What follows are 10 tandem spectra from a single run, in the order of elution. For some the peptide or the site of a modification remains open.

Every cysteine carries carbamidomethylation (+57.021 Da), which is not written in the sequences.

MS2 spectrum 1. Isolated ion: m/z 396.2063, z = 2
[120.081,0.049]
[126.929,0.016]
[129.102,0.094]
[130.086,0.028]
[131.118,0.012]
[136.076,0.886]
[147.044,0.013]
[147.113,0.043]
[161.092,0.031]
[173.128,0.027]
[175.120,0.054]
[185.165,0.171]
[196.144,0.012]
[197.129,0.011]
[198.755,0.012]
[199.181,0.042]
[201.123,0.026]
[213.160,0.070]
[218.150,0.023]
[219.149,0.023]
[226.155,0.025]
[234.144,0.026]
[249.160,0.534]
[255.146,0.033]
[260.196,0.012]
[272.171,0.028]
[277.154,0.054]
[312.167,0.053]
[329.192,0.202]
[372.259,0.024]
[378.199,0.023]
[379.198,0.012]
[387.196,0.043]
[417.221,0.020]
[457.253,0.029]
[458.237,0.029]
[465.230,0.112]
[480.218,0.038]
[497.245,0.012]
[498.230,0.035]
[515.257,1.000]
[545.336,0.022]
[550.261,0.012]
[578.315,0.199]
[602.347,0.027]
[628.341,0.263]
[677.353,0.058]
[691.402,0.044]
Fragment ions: y1 (175.120), y2 (272.171), y3 (329.192), y4 (458.237), y5 (515.257), y6 (628.341), b2 (277.154), y2-NH3 (255.146), y3-NH3 (312.167), y5-H2O (497.245), y5-NH3 (498.230), a2 (249.160), p-H2O^2 (387.196), Imm-Y (136.076)
Candidate: YLGEGPR, 0.95

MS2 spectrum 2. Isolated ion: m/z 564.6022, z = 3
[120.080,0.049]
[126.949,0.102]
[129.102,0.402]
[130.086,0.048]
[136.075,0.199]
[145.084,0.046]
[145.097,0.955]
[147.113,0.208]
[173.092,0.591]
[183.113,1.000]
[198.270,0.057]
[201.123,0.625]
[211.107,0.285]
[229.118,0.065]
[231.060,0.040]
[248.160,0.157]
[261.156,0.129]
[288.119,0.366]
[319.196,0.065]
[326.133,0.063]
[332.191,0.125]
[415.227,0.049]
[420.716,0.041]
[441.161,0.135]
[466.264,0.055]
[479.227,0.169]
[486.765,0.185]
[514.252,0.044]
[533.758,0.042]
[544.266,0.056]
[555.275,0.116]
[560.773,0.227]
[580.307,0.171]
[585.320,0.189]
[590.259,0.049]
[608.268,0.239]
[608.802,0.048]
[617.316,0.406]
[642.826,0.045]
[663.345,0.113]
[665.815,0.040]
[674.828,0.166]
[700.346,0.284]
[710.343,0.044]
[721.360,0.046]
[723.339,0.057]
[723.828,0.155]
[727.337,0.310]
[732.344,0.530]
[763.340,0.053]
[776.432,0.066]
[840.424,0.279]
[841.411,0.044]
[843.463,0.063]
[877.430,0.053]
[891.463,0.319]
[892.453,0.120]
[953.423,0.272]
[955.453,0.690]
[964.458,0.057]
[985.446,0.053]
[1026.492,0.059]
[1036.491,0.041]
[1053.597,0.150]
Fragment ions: -
Candidate: unidentified

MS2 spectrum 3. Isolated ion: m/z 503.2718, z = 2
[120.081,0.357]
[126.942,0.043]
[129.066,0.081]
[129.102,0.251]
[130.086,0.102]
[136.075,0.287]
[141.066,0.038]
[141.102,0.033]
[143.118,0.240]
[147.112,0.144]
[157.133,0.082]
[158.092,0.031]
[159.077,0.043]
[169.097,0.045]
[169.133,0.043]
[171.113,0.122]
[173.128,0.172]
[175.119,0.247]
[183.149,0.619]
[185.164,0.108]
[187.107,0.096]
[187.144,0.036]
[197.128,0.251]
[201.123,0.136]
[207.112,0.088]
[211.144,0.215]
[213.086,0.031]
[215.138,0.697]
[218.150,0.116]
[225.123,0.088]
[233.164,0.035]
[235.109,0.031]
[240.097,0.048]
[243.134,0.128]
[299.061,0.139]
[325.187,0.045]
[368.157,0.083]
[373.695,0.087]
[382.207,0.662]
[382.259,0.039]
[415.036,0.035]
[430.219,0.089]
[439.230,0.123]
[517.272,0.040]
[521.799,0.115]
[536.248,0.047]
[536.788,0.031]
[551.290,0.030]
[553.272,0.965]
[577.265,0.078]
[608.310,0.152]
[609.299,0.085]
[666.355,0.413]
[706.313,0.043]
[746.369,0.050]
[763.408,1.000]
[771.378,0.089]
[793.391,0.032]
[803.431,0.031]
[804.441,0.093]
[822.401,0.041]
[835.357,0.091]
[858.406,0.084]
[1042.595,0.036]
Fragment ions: y1 (175.119), y3 (439.230), y4 (553.272), y5 (666.355), y6 (763.408), y6^2 (382.207), b2 (243.134), y1-NH3 (158.092), y4-NH3 (536.248), y6-NH3^2 (373.695), b2-H2O (225.123), a2 (215.138), internal LP-CO (183.149), internal LP (211.144), internal PIN (325.187), Imm-Y (136.075)
Candidate: ELPINTYR, 0.90

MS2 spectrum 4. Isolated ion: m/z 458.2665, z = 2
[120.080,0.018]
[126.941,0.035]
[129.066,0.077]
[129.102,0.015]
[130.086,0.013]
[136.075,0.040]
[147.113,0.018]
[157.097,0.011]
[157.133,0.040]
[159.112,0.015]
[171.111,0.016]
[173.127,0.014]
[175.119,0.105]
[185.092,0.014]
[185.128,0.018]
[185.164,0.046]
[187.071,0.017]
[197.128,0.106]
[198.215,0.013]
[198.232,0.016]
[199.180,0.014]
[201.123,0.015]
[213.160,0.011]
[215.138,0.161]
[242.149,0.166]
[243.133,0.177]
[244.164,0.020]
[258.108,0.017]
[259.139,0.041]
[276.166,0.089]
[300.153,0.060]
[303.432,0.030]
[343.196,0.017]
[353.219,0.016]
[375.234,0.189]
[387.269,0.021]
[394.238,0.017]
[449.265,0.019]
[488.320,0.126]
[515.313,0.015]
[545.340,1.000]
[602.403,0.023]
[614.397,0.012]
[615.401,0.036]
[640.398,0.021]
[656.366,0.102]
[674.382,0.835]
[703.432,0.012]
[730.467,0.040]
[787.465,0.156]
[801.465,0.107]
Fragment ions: y1 (175.119), y2 (276.166), y3 (375.234), y4 (488.320), y5 (545.340), y6 (674.382), y7 (787.465), y7^2 (394.238), b2 (129.066), b3 (242.149), y2-NH3 (259.139), y6-H2O (656.366), p-H2O^2 (449.265), internal AL-CO (157.133), internal GL (171.111), internal VT-CO (173.127), internal AL (185.128), internal LV-CO (185.164), internal EG (187.071), internal VT (201.123), internal LV (213.160), internal LE-CO (215.138), internal LE (243.133), internal LEG (300.153)
Candidate: GALEGLVTR, 0.99

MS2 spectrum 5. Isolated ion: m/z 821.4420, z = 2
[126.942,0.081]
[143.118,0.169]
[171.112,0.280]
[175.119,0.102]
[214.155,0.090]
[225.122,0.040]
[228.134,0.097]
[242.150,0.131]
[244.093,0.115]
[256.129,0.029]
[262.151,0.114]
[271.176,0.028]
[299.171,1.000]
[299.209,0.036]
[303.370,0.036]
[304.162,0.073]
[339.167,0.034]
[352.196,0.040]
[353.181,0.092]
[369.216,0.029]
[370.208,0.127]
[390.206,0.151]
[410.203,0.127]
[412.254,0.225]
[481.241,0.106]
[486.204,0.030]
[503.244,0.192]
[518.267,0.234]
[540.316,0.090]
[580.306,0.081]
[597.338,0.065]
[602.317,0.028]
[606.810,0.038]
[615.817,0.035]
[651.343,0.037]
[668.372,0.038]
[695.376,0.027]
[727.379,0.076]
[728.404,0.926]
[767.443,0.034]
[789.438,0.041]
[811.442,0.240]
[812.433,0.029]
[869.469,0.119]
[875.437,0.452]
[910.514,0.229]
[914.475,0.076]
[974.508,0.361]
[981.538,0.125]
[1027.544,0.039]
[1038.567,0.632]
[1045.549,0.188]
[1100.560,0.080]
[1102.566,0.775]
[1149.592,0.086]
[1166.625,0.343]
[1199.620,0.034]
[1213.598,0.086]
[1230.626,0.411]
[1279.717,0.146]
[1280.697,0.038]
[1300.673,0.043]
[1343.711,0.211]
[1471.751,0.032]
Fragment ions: -
Candidate: none found

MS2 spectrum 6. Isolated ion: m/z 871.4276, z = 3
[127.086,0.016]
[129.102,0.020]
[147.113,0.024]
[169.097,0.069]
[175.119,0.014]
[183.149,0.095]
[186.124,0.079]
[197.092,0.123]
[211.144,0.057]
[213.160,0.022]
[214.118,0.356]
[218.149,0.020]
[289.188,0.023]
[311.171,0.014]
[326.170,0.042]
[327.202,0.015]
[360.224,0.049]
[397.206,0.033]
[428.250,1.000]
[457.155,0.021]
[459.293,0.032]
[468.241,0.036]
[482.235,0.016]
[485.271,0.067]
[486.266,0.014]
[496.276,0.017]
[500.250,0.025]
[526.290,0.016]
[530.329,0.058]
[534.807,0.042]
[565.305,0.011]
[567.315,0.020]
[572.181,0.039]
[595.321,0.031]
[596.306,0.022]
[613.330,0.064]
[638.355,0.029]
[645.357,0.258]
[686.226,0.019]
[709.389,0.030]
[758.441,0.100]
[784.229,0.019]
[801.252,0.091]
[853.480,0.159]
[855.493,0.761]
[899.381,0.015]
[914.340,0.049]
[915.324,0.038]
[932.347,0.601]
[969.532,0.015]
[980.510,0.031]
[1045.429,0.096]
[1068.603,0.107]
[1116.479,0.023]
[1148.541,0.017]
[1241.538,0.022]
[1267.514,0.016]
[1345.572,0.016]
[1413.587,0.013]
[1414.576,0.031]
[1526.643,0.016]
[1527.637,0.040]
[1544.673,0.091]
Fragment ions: -
Candidate: no peptide assigned

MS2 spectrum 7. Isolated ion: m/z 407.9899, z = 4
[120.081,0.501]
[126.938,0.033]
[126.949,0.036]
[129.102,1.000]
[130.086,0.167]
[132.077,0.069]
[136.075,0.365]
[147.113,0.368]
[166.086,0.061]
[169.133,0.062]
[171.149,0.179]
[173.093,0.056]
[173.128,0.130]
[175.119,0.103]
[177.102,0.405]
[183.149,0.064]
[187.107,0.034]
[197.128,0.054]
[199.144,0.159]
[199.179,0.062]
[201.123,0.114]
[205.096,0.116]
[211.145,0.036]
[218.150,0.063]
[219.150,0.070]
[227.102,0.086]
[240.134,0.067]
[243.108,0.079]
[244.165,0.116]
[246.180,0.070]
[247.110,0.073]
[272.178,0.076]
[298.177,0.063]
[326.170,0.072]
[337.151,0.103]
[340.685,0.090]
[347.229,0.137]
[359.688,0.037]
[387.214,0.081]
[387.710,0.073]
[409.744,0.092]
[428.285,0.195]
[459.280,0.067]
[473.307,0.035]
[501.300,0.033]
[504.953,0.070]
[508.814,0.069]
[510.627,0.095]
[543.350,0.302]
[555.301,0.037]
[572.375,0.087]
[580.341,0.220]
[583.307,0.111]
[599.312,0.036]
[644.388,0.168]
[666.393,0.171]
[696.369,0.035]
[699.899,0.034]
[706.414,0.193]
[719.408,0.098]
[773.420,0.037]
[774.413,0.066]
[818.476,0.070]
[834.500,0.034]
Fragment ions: -
Candidate: no confident match

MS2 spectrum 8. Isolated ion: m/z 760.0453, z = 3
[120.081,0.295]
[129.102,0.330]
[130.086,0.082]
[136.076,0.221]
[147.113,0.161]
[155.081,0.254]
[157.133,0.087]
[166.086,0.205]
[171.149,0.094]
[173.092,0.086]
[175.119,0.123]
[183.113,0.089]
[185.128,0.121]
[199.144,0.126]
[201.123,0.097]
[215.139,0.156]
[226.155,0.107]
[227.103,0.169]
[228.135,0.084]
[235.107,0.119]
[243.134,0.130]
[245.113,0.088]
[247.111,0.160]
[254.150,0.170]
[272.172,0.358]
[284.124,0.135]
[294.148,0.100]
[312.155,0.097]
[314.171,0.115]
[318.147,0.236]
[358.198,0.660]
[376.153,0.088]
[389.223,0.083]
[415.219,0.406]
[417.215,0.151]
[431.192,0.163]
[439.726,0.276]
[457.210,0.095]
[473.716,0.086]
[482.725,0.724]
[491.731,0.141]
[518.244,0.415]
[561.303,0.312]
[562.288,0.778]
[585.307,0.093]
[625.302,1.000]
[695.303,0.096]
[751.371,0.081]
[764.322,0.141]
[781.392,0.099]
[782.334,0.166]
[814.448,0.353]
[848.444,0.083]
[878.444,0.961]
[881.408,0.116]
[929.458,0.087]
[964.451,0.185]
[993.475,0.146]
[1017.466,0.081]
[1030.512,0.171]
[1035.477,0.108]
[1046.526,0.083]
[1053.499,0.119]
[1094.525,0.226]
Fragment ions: -
Candidate: none found

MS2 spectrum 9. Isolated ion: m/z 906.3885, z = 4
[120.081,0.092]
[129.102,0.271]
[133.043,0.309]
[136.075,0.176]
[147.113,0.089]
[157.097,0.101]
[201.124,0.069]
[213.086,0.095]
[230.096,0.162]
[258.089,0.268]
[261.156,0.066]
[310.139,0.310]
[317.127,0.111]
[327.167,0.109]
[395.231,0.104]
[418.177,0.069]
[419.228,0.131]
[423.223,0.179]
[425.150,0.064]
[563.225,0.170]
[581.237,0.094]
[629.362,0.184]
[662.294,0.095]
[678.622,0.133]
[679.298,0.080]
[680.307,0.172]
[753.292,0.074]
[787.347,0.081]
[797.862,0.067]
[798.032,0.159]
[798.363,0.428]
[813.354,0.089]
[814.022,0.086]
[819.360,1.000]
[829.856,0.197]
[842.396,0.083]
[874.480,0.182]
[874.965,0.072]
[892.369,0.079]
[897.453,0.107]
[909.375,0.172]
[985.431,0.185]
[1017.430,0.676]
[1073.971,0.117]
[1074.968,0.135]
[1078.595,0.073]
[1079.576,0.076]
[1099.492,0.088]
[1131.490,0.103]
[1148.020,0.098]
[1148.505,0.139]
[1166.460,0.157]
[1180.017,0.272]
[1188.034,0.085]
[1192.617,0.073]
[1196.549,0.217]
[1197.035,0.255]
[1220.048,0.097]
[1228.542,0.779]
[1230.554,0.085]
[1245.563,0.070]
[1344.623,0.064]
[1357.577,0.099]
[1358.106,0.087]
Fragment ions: -
Candidate: unidentified

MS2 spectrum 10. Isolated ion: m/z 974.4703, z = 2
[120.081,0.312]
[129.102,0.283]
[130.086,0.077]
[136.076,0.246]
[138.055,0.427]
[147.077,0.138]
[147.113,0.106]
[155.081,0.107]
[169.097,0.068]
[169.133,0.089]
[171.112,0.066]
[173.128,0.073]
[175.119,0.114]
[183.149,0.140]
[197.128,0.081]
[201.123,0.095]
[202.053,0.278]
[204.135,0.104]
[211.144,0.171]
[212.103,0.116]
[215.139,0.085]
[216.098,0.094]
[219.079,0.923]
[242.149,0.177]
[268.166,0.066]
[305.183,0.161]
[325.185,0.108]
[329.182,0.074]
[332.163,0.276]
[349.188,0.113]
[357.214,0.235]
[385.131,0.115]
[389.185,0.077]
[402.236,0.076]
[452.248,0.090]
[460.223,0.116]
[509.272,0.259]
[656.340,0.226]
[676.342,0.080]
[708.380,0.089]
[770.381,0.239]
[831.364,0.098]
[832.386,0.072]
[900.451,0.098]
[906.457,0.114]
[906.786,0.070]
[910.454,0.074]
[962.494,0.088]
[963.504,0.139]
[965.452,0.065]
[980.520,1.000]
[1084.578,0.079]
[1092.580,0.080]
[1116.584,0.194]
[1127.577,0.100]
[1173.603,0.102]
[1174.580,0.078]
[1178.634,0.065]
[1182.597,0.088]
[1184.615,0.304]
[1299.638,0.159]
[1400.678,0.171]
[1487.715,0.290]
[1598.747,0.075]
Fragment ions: -
Candidate: no peptide assigned

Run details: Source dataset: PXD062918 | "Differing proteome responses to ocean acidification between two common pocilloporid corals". The sample was sourced from Stylophora pistillata. Digestion enzyme: trypsin. Fragmentation was carried out by HCD.